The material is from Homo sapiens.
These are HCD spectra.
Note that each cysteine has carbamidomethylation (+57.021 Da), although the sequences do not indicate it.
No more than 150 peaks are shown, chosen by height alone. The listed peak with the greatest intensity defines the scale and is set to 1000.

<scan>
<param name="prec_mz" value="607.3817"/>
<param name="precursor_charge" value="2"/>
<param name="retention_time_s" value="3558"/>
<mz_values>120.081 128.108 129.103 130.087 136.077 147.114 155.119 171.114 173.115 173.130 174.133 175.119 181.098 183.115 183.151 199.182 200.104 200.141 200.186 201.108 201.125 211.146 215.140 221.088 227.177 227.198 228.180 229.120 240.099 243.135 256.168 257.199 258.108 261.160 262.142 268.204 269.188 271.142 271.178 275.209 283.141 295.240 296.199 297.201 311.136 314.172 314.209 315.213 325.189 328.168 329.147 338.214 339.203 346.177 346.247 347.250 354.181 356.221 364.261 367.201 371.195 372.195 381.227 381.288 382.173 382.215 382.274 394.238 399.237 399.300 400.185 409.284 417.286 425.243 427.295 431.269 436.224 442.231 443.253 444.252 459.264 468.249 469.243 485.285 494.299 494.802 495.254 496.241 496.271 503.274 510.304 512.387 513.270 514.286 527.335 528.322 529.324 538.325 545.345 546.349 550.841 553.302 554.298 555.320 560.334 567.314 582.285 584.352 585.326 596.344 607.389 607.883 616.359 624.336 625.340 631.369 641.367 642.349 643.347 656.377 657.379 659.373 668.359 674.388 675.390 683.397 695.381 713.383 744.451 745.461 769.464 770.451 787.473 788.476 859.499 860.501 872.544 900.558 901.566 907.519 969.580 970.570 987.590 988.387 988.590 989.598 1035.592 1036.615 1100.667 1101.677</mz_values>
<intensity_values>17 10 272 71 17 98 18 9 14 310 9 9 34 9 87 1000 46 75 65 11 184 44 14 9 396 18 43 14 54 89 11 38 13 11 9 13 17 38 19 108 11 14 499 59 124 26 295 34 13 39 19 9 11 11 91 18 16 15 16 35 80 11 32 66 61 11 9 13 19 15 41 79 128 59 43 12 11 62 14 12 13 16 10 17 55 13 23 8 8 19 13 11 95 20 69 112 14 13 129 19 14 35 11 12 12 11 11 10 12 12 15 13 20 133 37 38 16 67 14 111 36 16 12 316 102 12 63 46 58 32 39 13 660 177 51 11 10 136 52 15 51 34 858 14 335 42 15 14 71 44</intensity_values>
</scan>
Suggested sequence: ILSILEQAAKK (confident)
Bond coverage: 10 of 10; Measured neutral mass: 1212.749 Da; Residues the ladder does not order: none
Assigned peaks: 129.10 (y1-H2O), 130.09 (y1-NH3), 147.11 (y1), 173.13 (internal LS-CO), 174.13 (internal LS-CO iso1), 183.12 (internal LS-H2O), 199.18 (a2), 200.10 (internal QA), 200.14 (internal AK), 200.19 (a2 iso1), 201.11 (internal QA iso1), 201.13 (internal LS), 215.14 (internal LE-CO), 227.18 (b2), 228.18 (b2 iso1), 240.10 (internal EQ-H2O), 243.14 (internal LE), 257.20 (y2-H2O), 258.11 (internal EQ), 271.14 (internal QAA), 271.18 (internal AAK), 275.21 (y2), 296.20 (b3-H2O), 297.20 (b3-H2O iso1), 311.14 (internal EQA-H2O), 314.21 (b3), 315.21 (b3 iso1), 329.15 (internal EQA), 346.25 (y3), 347.25 (y3 iso1), 356.22 (internal ILE), 371.20 (internal LEQ), 372.20 (internal LEQ iso1), 394.24 (y7^2+), 399.24 (internal QAAK), 399.30 (a4), 400.19 (internal EQAA), 409.28 (b4-H2O), 417.29 (y4), 427.30 (b4), 442.23 (internal LEQA), 443.25 (internal SILE), 494.30 (y9^2+), 494.80 (y9^2+ iso1), 528.32 (y5-NH3), 529.32 (y5-NH3 iso1), 545.35 (y5), 546.35 (y5 iso1), 550.84 (y10^2+), 656.38 (y6-H2O), 657.38 (y6-H2O iso1), 674.39 (y6), 675.39 (y6 iso1), 769.46 (y7-H2O), 770.45 (y7-NH3), 787.47 (y7), 788.48 (y7 iso1), 900.56 (y8), 901.57 (y8 iso1), 969.58 (y9-H2O), 970.57 (y9-NH3), 987.59 (y9), 988.59 (y9 iso1), 989.60 (y9 iso2), 1100.67 (y10), 1101.68 (y10 iso1)